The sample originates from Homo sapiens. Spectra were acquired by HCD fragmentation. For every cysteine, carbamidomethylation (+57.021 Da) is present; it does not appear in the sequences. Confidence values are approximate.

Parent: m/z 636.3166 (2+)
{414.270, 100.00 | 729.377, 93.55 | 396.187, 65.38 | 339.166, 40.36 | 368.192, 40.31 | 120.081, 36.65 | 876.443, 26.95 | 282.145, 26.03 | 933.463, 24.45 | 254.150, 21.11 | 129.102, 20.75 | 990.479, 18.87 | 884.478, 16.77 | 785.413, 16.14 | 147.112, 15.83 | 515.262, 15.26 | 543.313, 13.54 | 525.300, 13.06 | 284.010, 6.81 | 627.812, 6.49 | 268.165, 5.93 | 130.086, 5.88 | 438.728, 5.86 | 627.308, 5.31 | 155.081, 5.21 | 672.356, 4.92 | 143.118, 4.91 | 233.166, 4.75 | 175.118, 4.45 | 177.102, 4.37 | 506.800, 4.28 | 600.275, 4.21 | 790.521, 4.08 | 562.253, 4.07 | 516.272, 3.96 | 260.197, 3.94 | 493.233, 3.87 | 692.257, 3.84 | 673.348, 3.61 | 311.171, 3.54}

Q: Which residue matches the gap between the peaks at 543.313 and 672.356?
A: Observed 129.043, residue mass 129.043, matched to glutamate (E).

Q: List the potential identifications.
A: {"(pyro)-QGIGGFGEEPGIK": "99%"}

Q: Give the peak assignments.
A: 147.112 = y1, 260.197 = y2, 414.270 = y4, 543.313 = y5, 672.356 = y6, 729.377 = y7, 876.443 = y8, 438.728 = y8(2+), 933.463 = y9, 990.479 = y10, 282.145 = b3, 339.166 = b4, 396.187 = b5, 600.275 = b7, 129.102 = y1-H2O, 130.086 = y1-NH3, 525.300 = y5-H2O, 254.150 = a3, 311.171 = a4, 368.192 = a5, 627.308 = p-H2O(2+), 155.081 = internal PG, 268.165 = internal PGI, 120.081 = imm F, 627.812 = p-H2O(2+) 13C

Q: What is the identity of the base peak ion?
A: The ion y4 accounts for m/z 414.270: the last 4 residues (PGIK), charge 1+.

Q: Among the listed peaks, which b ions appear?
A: b3, b4, b5 and b7.

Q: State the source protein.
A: Immediate early response 3-interacting protein 1 (IER3IP1, Q9Y5U9), residues 37 to 49.